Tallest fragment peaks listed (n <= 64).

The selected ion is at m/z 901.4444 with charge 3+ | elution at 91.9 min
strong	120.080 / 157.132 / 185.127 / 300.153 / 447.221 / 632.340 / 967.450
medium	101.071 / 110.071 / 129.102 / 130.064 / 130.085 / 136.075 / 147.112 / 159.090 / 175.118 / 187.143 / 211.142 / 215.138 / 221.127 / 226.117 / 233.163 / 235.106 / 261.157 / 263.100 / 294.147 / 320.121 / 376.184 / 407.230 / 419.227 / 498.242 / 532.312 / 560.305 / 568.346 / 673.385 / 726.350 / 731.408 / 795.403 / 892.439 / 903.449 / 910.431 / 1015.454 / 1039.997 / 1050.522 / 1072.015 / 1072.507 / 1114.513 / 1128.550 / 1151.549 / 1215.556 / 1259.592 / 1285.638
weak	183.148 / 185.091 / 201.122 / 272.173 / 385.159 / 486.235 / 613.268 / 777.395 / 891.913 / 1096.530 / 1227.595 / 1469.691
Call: ALDFILGW[Trp->Kynurenin]HLDTTTFGDYPQIM[Oxidation]K (very likely)
Modifications: oxidation to kynurenine on W8 and oxidation on M22 | Formula: C125H184N28O37S | Calculated mass: 2701.3098 Da | Cleavages seen: 16 of 22 | Observed mass: 2701.311 Da
Explained peaks: imm Q (101.071), imm H (110.071), imm F (120.080), y1-H2O (129.102), y1-NH3 (130.085), imm Y (136.075), y1 (147.112), a2 (157.132), imm W (159.090), b2 (185.127), int PQ (226.117), int FI-CO (233.163), int DF-CO (235.106), int FI (261.157), int DF (263.100), y2 (294.147), b3 (300.153), int FGD (320.121), int LDF (376.184), int GW[Trp->Kynurenin]H (385.159), y3 (407.230), a4 (419.227), b4 (447.221), int PQIM[Oxidation] (486.235), int LGW[Trp->Kynurenin]H (498.242), a5 (532.312), b5 (560.305), y5 (632.340), b6 (673.385), y6-CH4SO (731.408), y6 (795.403), y15(2+) (891.913), y8-CH4SO (903.449), y7 (910.431), y8 (967.450), y17(2+) (1015.454), y9-CH4SO (1050.522), y18(2+) (1072.015), y18(2+) M+1 (1072.507), y9 (1114.513), y19(2+) (1128.550), y10 (1215.556), y21-CH4SO(2+) (1227.595), y21(2+) (1259.592), b11 (1285.638)

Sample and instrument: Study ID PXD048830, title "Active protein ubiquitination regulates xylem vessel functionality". The sample is from Arabidopsis thaliana. Arabidopsis seedlings carrying inducible VND7-VP16-GR, vector control, and seiv6 or seiv9 suppressor mutants were treated with dexamethasone or DMSO for 6 h. Ubiquitinated peptides were enriched and profiled to see how VND7 induction changes ubiquitination and how seiv mutations disturb it. The sample: material: seedling; treatment: dexamethasone (DEX); dose: 10 uM; time: 6 h; medium: Murashige and Skoog medium; extract: ubiquitin remnant (K-ε-GG) peptide immunoprecipitation. Protein digestion was performed with trypsin. Recorded with HCD fragmentation (instrument: Q Exactive Plus).